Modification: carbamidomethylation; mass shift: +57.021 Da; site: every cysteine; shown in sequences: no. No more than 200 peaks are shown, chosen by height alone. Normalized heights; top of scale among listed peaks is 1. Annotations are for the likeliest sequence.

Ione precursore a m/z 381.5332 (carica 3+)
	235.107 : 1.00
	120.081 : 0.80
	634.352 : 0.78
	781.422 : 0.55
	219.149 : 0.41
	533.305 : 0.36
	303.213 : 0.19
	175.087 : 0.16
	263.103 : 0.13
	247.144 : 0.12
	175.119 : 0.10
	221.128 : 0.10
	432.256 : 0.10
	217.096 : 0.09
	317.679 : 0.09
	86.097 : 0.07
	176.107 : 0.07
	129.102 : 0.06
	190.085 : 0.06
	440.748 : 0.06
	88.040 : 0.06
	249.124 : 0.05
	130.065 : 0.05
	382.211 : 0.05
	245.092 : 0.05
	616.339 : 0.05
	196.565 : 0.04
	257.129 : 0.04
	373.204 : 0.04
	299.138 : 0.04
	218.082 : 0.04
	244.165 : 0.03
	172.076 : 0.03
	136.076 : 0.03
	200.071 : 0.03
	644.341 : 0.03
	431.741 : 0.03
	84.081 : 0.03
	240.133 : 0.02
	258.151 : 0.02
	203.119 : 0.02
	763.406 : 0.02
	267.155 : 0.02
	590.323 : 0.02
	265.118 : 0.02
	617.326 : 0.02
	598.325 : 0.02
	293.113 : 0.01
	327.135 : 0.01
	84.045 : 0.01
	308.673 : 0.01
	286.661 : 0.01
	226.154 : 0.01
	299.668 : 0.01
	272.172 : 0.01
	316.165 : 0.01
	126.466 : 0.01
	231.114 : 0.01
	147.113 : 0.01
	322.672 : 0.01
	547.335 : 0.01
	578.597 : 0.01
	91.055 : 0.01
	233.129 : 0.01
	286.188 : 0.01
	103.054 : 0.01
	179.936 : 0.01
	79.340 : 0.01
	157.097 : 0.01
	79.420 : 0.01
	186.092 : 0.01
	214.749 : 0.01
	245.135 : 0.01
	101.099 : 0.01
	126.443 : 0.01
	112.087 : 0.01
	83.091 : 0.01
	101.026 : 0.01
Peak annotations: y1 +R at 175.119, y2 +K at 303.213, y3 +E at 432.256, y4 +T at 533.305, y4++ at 267.155, y5 +T at 634.352, y5++ at 317.679, y6 +F at 781.422, y7++ +V at 440.748, b2 +DF at 263.103, y2-NH3 at 286.188, y4-H2O++ at 258.151, y5-H2O at 616.339, y5-NH3 at 617.326, y5-H2O++ at 308.673, y6-H2O at 763.406, y7-H2O++ at 431.741, b2-H2O at 245.092, a1 at 88.040, a2 at 235.107, internal FV-CO at 219.149, internal FT-CO at 221.128, internal FT-H2O at 231.114, internal FV at 247.144, internal FT at 249.124, Imm-E-H2O at 84.045, Imm-K-NH3 at 84.081, Imm-R-NH3 at 112.087, Imm-F at 120.081
Top candidate: DFVFTTEKR
Match probability: 99%
Modifications: none
Chemical formula: C52H79N13O16
Mass error: +0.9 ppm
Intensity explained: 80%
Bond coverage: 7 of 8
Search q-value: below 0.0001
Observed mass: 1141.578 Da

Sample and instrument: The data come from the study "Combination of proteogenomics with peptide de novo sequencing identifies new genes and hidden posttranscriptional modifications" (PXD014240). The sample analysed here came from Sordaria macrospora. The protein sample was treated with trypsin for digestion.